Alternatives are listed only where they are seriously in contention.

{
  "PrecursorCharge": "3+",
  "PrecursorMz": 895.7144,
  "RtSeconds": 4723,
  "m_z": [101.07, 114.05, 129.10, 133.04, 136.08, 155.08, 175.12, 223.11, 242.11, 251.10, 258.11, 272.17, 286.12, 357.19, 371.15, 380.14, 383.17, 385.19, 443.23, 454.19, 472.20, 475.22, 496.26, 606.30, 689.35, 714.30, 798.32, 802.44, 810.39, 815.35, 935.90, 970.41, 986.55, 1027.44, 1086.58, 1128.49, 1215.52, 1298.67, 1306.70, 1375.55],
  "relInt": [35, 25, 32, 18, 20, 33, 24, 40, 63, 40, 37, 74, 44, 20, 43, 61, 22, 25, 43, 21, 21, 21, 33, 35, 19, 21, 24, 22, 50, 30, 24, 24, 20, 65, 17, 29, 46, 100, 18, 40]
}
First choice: (+42.01)-AQETNQTPGPMLC(+57.02)STGC(+57.02)GFYGNPR
Confidence: very likely, 90%
Alternatives: nothing close
Modifications: acetylation on the N-terminus, carbamidomethylation on C13 and carbamidomethylation on C17
Precursor mass error: -7.6 ppm
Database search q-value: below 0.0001
Taxon: Homo sapiens
Residues whose order the peaks leave open: N5-Q6, P8-L12, G18-F19, G21-N22
Peak annotations:
| m/z | ion |
|---|---|
| 101.07 | immonium Q |
| 114.05 | b1 |
| 133.04 | immonium C(cam) |
| 136.08 | immonium Y |
| 155.08 | internal-PG |
| 175.12 | y1 |
| 242.11 | b2 |
| 258.11 | internal-QE |
| 272.17 | y2 |
| 286.12 | internal-GPM |
| 371.15 | b3 |
| 383.17 | internal-PGPM |
| 443.23 | y4 |
| 454.19 | b4-H2O |
| 472.20 | b4 |
| 496.26 | internal-PGPML |
| 606.30 | y5 |
| 714.30 | b6 |
| 798.32 | b7-NH3 |
| 810.39 | y7 |
| 815.35 | b7 |
| 935.90 | y17++ |
| 970.41 | y8 |
| 1027.44 | y9 |
| 1128.49 | y10 |
| 1215.52 | y11 |
| 1375.55 | y12 |

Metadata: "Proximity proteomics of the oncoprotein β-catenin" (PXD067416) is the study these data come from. The sample was prepared from Homo sapiens. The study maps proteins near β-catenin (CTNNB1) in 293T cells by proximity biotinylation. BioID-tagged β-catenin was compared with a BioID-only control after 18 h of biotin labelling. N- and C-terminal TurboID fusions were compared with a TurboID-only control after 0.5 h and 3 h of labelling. The proteins underwent trypsin digestion. Mass spectrometer: LTQ Orbitrap Velos. Fragmentation method: HCD.